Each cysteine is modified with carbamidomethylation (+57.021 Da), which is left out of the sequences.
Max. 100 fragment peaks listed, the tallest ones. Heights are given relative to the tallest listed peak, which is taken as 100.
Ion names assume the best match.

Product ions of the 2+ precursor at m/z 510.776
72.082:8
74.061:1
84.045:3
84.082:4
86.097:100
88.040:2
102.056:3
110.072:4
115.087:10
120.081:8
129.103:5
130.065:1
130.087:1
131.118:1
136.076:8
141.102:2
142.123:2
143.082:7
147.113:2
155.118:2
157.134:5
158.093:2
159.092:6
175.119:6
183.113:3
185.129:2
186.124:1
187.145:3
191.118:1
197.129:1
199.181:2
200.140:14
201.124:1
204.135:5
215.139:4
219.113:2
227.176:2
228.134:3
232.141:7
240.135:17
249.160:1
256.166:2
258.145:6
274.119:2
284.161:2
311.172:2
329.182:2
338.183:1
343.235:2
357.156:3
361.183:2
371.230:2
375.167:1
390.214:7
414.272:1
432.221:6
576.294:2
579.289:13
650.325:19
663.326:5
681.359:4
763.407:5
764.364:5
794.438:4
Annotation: y1 (175.119); y2 (232.141); y3 (361.183); y4 (432.221); y5 (579.289); y6 (650.325); y7 (763.407); b3 (258.145); b4 (371.230); y1-NH3 (158.093); b3-H2O (240.135); a4 (343.235); int LA-CO (157.134); int SL-H2O (183.113); int LA (185.129); int AF-CO (191.118); int LL-CO (199.181); int SL (201.124); int AF (219.113); int LL (227.176); imm E-H2O (84.045); imm L/I (86.097); imm E (102.056); imm F (120.081)
Candidates:
1) GSLLAFAEGR (prob. 99%)
Modifications: none; Calculated monoisotopic mass: 1019.5400 Da; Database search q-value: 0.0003

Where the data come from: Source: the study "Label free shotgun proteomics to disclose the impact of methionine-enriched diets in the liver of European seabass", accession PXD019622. The sample is from Dicentrarchus labrax. Cleaved with trypsin. The instrument was Q Exactive.